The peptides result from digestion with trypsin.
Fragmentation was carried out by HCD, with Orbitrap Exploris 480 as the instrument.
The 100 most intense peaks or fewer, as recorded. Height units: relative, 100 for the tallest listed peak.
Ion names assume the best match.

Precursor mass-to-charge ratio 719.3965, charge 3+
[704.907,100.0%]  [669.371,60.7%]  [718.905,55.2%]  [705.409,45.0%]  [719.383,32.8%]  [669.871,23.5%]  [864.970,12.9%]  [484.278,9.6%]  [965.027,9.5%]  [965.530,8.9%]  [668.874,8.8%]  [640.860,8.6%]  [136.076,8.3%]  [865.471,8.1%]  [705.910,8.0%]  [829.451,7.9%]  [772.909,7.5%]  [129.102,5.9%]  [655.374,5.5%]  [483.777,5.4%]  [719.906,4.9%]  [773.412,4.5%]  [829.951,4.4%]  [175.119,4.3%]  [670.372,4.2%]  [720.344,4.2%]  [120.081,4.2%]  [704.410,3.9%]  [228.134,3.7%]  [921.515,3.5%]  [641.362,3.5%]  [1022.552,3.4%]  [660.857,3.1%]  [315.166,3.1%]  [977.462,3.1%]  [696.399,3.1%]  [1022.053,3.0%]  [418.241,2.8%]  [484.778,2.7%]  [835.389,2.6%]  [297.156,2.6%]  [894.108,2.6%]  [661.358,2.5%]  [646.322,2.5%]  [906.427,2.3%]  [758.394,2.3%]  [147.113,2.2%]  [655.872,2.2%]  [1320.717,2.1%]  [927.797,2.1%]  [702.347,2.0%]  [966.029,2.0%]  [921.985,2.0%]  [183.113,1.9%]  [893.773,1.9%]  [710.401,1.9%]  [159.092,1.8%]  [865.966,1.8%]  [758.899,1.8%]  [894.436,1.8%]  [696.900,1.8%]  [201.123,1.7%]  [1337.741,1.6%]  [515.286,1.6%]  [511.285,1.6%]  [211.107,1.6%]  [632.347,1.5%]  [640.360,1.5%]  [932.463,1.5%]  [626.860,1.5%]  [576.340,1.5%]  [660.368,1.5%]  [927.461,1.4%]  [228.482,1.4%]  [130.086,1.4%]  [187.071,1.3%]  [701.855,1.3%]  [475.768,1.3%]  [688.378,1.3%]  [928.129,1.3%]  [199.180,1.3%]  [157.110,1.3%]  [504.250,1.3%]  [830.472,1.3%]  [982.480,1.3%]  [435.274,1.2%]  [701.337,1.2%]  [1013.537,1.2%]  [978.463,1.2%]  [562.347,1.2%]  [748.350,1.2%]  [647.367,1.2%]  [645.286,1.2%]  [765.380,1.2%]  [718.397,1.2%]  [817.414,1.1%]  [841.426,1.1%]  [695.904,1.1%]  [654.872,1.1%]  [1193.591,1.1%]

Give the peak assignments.
175.119: y(1) +R, 418.241: y(4) +SVG, 748.350: y(7) +SQD, 835.389: y(8) +S, 906.427: y(9) +A, 977.462: y(10) +A, 772.909: y(15)(2+), 829.451: y(16)(2+) +I, 864.970: y(17)(2+) +A, 921.515: y(18)(2+) +L, 965.027: y(19)(2+) +S, 1022.053: y(20)(2+) +N, 228.134: b(2) +LN, 315.166: b(3) +S, 157.110: y(1)-18, 1013.537: y(20)-17(2+), 211.107: b(2)-17, 297.156: b(3)-18, 696.399: b(14)-17(2+), 183.113: internal SL-18, 201.123: internal SL, 696.900: b(14)-17(2+) 13C, 773.412: y(15)(2+) 13C, 829.951: y(16)(2+) 13C, 865.471: y(17)(2+) 13C, 865.966: y(17)(2+) 13C2, 965.530: y(19)(2+) 13C, 966.029: y(19)(2+) 13C2, 978.463: y(10) 13C, 1022.552: y(20)(2+) 13C

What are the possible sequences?
LNSLAIGLRQIAASSQDSVGR
Estimated probability: 0.99

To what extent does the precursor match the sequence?
The calculated m/z is 719.3976, so the error is -1.5 ppm.

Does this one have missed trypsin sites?
Yes; the enzyme missed 1, after R9.

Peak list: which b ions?
b2 and b3.

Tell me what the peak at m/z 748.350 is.
m/z 748.350 represents y(7), namely the last 7 residues (SQDSVGR), charge 1+.